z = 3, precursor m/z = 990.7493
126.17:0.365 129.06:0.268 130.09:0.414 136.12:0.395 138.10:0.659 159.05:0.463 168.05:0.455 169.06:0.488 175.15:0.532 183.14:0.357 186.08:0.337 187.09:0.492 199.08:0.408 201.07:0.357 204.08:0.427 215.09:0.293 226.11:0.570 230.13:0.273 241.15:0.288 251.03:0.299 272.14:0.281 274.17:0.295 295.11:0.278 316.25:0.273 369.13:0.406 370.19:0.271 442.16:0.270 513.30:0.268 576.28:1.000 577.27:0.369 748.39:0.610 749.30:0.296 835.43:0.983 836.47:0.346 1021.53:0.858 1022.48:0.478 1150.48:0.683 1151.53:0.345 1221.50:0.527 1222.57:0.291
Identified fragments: -
Candidate peptides: no confident match
Measured neutral mass: 2969.226 Da

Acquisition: Taxon: Mus musculus. The data come from Orbitrap Fusion Lumos. Fragments were measured at unit resolution, so match them within 0.5 m/z.